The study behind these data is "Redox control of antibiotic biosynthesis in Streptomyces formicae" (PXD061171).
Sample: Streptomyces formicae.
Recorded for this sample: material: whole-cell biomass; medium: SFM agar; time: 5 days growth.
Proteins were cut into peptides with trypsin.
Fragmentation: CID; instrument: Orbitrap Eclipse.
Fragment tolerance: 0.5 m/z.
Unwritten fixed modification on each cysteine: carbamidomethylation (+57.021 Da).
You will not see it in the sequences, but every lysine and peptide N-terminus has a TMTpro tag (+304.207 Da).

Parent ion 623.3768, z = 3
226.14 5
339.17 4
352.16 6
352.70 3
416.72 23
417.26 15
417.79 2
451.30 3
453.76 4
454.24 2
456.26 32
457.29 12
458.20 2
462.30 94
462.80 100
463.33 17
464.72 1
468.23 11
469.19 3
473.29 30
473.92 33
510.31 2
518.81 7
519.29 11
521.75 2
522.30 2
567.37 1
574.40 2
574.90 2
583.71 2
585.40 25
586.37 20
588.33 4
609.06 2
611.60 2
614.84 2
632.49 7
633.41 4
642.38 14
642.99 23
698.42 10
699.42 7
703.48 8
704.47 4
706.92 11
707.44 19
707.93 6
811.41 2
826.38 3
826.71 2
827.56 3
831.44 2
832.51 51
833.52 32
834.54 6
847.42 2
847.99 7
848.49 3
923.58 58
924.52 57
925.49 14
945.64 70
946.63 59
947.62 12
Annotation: 456.26 y4; 457.29 y4 isotope; 462.30 y8^2+; 473.29 b6^2+; 518.81 y9^2+; 585.40 y5; 632.49 b3; 642.38 b9^2+; 698.42 y6; 703.48 b4; 704.47 b4 isotope; 706.92 b10^2+; 826.38 y7; 832.51 b5; 833.52 b5 isotope; 923.58 y8; 945.64 b6
Possible peptides: {"LTLAELPQLEPLAR": "99%"}
Elemental formula: C79[13C]7H147N19[15N]2O24
Intensity explained: 48%
Bond coverage: 8 of 13
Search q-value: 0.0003
Precursor neutral mass: 1867.109 Da
Residues whose order the peaks leave open: L1-L3, P11-R14